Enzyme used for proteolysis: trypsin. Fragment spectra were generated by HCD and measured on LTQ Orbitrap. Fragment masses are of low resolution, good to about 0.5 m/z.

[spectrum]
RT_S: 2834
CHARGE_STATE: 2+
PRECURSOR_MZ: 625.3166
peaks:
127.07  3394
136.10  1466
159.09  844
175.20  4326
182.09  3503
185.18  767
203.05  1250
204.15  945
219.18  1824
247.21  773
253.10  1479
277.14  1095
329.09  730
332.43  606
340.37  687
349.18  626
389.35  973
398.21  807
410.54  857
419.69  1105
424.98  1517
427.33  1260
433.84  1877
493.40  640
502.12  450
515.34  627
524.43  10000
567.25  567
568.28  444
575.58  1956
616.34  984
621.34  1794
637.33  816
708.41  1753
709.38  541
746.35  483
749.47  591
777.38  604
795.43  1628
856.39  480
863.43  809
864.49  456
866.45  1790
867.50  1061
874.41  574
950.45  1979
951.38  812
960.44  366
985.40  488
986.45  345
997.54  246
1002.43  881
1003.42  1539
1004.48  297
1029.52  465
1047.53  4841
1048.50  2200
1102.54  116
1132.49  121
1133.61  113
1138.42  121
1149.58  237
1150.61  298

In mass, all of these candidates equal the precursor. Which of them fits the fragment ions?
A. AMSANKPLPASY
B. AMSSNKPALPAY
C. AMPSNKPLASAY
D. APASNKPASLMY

The answer is C, AMPSNKPLASAY.

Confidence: confident
Interpreted peaks:
ion	m/z
y10 2+ or y5	524.43
y10	1047.53
a2	175.20
y1	182.09
y10 iso1	1048.50
y9	950.45
y6	621.34
b7-H2O	708.41
y2	253.10
imm(Y)	136.10
b2	203.05
precursor-H2O 2+	616.34
y9 iso1	951.38
y8	863.43
b2-H2O	185.18
y10-H2O 2+	515.34
y7	749.47
y10-H2O	1029.52
y8 iso1	864.49
b10	997.54